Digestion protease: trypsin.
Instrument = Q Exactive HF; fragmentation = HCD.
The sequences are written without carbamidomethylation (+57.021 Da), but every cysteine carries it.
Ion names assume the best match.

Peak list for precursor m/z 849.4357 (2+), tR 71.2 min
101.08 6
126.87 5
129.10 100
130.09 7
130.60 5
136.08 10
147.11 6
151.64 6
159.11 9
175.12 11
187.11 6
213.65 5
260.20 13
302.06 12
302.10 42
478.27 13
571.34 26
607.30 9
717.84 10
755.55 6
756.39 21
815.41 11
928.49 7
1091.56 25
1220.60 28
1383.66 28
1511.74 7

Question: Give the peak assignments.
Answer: 129.10 y1-18 | 130.09 y1-17 | 136.08 imm Y | 147.11 y1 | 159.11 a2 | 187.11 b2 | 260.20 y2 | 478.27 b4 | 571.34 y5 | 607.30 b5 | 756.39 y12^2 | 815.41 y7 | 928.49 y8 | 1091.56 y9 | 1220.60 y10 | 1383.66 y11 | 1511.74 y12

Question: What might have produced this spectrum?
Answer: SVKYEYLDEPDVLK (99%)

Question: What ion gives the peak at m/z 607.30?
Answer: The m/z 607.30 peak is b5, meaning the first 5 residues (SVKYE), charge 1+.

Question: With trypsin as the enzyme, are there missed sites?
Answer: 1, on the C-terminal side of K3.